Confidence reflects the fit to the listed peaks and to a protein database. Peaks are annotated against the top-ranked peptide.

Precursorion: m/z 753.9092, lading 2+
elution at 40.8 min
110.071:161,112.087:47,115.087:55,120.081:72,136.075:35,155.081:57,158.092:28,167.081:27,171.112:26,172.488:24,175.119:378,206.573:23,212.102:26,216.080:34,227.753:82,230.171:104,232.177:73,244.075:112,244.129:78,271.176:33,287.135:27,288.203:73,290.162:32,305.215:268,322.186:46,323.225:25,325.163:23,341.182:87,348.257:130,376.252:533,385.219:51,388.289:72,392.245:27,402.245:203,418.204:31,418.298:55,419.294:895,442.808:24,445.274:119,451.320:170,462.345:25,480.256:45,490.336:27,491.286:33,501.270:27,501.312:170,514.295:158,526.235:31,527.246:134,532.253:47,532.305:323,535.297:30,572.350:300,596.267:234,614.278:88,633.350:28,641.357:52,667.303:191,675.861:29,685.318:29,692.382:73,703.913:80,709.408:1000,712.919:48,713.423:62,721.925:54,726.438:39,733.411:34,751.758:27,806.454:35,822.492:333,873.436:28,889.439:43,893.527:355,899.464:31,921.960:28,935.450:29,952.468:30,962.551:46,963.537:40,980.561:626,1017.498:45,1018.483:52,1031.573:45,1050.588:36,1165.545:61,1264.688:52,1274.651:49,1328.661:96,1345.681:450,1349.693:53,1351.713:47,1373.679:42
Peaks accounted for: 110.071 is immonium H; 112.087 is immonium R-NH3; 158.092 is y1-NH3; 171.112 is int(AV); 175.119 is y1; 271.176 is y2-NH3; 288.203 is y2; 305.215 is whole tag; 322.186 is int(AIH); 348.257 is a1; 376.252 is b1; 385.219 is y3-NH3; 402.245 is y3; 501.312 is y4; 527.246 is b2; 572.350 is y5; 596.267 is b3-H2O; 614.278 is b3; 667.303 is b4-H2O; 685.318 is b4; 692.382 is y6-NH3; 709.408 is y6; 822.492 is y7; 893.527 is y8; 935.450 is b6; 962.551 is y9-H2O; 963.537 is y9-NH3; 980.561 is y9
Candidate: (+304.21)-AC(+47.98)SAIHAVNLR
P(correct): 90%
Not ruled out: n/a
Calculated mass: 1505.7945 Da
Matched intensity: 54%
Cleavages seen: 10 of 10
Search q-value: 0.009
Protein: Protein flightless-1 homolog (FLII, Q13045)
Position in protein: 559-569
Taxon: Homo sapiens
Precursor neutral mass: 1505.804 Da
Stretches of unproven order: none

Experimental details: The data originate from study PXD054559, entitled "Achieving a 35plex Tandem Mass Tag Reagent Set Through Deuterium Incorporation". Organism: Homo sapiens. Cleaved with trypsin. Which fragmentation method? HCD.